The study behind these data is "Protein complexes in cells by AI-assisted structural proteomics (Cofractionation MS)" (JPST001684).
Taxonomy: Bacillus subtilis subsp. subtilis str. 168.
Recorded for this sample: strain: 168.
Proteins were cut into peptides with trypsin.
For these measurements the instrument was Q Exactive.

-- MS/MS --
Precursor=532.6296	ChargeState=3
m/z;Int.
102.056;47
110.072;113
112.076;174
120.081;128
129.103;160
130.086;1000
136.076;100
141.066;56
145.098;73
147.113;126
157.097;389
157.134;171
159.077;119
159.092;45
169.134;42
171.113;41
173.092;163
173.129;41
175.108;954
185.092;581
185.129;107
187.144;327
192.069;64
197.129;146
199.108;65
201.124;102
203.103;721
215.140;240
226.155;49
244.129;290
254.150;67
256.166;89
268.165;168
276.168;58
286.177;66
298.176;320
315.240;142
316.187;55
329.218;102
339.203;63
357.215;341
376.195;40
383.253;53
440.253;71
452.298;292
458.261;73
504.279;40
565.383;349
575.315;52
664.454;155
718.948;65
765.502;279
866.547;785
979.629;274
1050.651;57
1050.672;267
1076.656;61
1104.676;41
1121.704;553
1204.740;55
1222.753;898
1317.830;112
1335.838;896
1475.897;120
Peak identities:
* 276.168 = y2
* 504.279 = y4
* 575.315 = y5
* 185.129 = b2
* 256.166 = b3
* 244.129 = y4-NH3(2+)
* 157.134 = a2
* 102.056 = immonium E
Proposed sequence: ALAVAPGLADAAAVETR
Probability correct: 90%
Formula: C69H118N20O23; Monoisotopic mass: 1594.8679 Da; Mass error: -0.6 ppm; Matched intensity: 6%; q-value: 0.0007; Neutral mass: 1594.867 Da; Residues the ladder does not order: A1-L2, V4-A12, V14-E15, T16-R17